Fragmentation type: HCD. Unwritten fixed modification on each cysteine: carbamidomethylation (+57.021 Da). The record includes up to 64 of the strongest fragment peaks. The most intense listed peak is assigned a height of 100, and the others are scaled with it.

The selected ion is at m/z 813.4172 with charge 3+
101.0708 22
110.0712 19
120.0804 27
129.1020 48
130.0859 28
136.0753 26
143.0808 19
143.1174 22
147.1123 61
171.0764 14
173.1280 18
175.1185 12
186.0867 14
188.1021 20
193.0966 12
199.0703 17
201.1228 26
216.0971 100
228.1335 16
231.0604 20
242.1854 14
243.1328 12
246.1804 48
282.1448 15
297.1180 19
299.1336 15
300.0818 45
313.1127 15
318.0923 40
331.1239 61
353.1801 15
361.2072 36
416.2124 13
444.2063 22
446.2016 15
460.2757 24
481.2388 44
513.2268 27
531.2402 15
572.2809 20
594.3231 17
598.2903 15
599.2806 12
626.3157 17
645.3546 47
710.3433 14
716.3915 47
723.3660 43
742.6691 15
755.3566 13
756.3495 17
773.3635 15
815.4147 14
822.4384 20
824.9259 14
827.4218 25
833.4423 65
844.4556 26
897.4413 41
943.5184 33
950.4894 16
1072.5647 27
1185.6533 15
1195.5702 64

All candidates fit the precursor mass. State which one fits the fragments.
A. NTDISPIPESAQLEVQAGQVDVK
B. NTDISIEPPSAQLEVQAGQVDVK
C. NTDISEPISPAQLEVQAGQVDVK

Answer: B
The matched b and y ions number 14 for A, 16 for B and 14 for C.

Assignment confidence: confident, 99%
Marked peaks: 101.0708 (immonium Q), 129.1020 (y1-H2O+), 130.0859 (y1-NH3+), 147.1123 (y1+), 173.1280 (int(IS-CO)), 186.0867 (int(GQ)), 188.1021 (a2+), 199.0703 (b2-NH3+), 201.1228 (int(IS)), 216.0971 (b2+), 228.1335 (int(VQ)), 243.1328 (int(IE)), 246.1804 (y2+), 282.1448 (int(PPS)), 313.1127 (b3-H2O+), 331.1239 (b3+), 353.1801 (int(PPSA)), 361.2072 (y3+), 416.2124 (a4+), 444.2063 (b4+), 460.2757 (y4+), 481.2388 (int(PPSAQ)), 513.2268 (b5-H2O+), 531.2402 (b5+), 594.3231 (int(PPSAQL)), 626.3157 (b6-H2O+), 645.3546 (y6+), 716.3915 (y7+), 755.3566 (b7-H2O+), 773.3635 (b7+), 824.9259 (y16-NH3++), 827.4218 (y8-NH3+), 833.4423 (y16++), 844.4556 (y8+), 943.5184 (y9+), 1072.5647 (y10+), 1185.6533 (y11+)